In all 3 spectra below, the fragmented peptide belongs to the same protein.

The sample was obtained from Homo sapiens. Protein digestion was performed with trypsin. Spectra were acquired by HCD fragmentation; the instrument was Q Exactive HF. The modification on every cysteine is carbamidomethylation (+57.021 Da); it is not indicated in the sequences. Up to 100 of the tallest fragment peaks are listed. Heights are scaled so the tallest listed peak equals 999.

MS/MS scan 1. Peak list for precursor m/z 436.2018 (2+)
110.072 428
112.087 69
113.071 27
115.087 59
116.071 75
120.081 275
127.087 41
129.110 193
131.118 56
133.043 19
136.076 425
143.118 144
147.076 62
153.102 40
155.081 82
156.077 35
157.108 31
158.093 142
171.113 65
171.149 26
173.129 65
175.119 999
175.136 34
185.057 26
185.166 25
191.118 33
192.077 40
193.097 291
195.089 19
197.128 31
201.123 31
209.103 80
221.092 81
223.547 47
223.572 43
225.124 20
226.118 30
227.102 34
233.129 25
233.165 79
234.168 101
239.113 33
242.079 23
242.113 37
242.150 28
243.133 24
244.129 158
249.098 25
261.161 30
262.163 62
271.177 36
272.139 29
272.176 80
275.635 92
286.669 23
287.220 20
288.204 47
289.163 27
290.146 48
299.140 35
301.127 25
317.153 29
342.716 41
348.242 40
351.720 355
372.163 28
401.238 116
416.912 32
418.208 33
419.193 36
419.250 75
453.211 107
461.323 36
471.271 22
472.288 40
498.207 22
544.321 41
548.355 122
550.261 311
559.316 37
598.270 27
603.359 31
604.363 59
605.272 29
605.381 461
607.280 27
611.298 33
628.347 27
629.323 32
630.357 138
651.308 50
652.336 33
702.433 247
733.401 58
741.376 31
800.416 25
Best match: GYTPYDR (confidence 95%)
Fragment ions:
* 175.119 = y1 +R
* 290.146 = y2 +D
* 453.211 = y3 +Y
* 550.261 = y4 +P
* 275.635 = y4^2+
* 651.308 = y5 +T
* 221.092 = b2 +GY
* 419.193 = b4 +TP
* 157.108 = y1-18
* 158.093 = y1-17
* 272.139 = y2-18
* 317.153 = y5-18^2+
* 193.097 = a2
* 112.087 = Imm-R-17
* 136.076 = Imm-Y

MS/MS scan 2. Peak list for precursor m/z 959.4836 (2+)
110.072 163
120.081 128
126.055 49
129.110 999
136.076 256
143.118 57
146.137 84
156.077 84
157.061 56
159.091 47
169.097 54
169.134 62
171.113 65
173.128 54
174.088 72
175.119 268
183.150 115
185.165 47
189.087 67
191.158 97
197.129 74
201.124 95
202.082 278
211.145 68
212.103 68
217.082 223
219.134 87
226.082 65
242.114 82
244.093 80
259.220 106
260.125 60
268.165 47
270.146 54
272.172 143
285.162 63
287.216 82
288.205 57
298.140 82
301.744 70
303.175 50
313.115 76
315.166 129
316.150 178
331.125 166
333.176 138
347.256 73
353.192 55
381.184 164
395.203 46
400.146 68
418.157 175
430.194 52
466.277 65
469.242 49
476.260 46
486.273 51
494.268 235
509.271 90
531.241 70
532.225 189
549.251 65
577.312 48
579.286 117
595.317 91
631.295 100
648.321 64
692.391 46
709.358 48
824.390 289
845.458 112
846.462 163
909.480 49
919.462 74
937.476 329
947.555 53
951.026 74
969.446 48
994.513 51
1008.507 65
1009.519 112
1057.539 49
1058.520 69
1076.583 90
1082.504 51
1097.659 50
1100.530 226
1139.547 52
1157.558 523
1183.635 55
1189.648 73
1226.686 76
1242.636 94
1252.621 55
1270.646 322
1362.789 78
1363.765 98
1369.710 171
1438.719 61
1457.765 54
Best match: VGSHITGGDIYGIVSENSL (confidence 99%)
Fragment ions:
* 219.134 = y2 +SL
* 333.176 = y3 +N
* 549.251 = y5 +SE
* 648.321 = y6 +V
* 381.184 = b4
* 494.268 = b5 +I
* 595.317 = b6 +T
* 709.358 = b8 +GG
* 824.390 = b9 +D
* 937.476 = b10 +I
* 469.242 = b10^2+
* 1100.530 = b11 +Y
* 1157.558 = b12 +G
* 579.286 = b12^2+
* 1270.646 = b13 +I
* 1369.710 = b14 +V
* 201.124 = y2-18
* 315.166 = y3-18
* 316.150 = y3-17
* 531.241 = y5-18
* 532.225 = y5-17
* 631.295 = y6-17
* 1076.583 = y10-18
* 476.260 = b5-18
* 577.312 = b6-18
* 919.462 = b10-18
* 1139.547 = b12-18
* 1252.621 = b13-18
* 1438.719 = b15-18
* 353.192 = a4
* 466.277 = a5
* 909.480 = a10
* 143.118 = int. GI-28
* 171.113 = int. GI
* 174.088 = int. NS-28
* 189.087 = int. SE-28
* 202.082 = int. NS
* 217.082 = int. SE
* 226.082 = int. EN-18
* 244.093 = int. EN
* 313.115 = int. SEN-18
* 331.125 = int. SEN
* 395.203 = int. GSHI
* 418.157 = int. SENS
* 430.194 = int. VSEN
* 110.072 = Imm-H
* 136.076 = Imm-Y

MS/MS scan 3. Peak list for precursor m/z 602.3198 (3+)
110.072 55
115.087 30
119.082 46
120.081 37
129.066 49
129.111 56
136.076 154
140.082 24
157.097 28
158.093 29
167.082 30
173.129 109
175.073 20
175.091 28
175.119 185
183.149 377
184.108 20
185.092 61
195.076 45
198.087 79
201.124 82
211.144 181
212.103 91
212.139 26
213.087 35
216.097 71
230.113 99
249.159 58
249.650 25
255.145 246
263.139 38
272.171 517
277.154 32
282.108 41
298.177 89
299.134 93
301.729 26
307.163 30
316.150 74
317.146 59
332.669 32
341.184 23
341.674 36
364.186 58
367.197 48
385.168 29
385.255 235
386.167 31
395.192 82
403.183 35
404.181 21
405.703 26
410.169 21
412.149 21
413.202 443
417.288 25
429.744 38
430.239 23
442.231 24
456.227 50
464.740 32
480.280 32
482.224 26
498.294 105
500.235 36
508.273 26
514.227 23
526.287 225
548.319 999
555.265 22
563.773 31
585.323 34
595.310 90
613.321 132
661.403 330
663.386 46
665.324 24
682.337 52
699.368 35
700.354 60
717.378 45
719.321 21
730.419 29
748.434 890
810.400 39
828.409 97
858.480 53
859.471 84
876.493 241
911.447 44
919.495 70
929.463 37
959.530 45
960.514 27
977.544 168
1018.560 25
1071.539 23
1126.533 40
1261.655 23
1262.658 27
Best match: PLSDISSQTQSIYIPR (confidence 99%)
Fragment ions:
* 175.119 = y1 +R
* 272.171 = y2 +P
* 385.255 = y3 +I
* 548.319 = y4 +Y
* 661.403 = y5 +I
* 748.434 = y6 +S
* 876.493 = y7 +Q
* 977.544 = y8 +T
* 211.144 = b2 +PL
* 298.177 = b3 +S
* 413.202 = b4 +D
* 526.287 = b5 +I
* 613.321 = b6 +S
* 700.354 = b7 +S
* 828.409 = b8 +Q
* 929.463 = b9 +T
* 158.093 = y1-17
* 255.145 = y2-17
* 730.419 = y6-18
* 858.480 = y7-18
* 859.471 = y7-17
* 429.744 = y7-18^2+
* 430.239 = y7-17^2+
* 959.530 = y8-18
* 960.514 = y8-17
* 1261.655 = y11-18
* 395.192 = b4-18
* 508.273 = b5-18
* 595.310 = b6-18
* 682.337 = b7-18
* 810.400 = b8-18
* 911.447 = b9-18
* 1126.533 = b11-18
* 183.149 = a2
* 498.294 = a5
* 585.323 = a6
* 173.129 = int. LS-28
* 175.073 = int. SS
* 198.087 = int. SQ-18
* 201.124 = int. LS
* 212.103 = int. QT-18
* 216.097 = int. SQ
* 230.113 = int. QT
* 249.159 = int. IY-28
* 277.154 = int. IY
* 299.134 = int. SQT-18
* 316.150 = int. LSD
* 317.146 = int. SQT
* 364.186 = int. SIY
* 403.183 = int. SDIS
* 404.181 = int. SSQT
* 136.076 = Imm-Y
* 1262.658 = y11-18 isotope

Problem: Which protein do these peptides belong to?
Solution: V-type proton ATPase catalytic subunit A (ATP6V1A, P38606).

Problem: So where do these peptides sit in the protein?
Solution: PLSDISSQTQSIYIPR (105-120), VGSHITGGDIYGIVSENSL (143-161), GYTPYDR (524-530).

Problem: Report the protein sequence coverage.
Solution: Covered: 42 of 617 residues = 7%.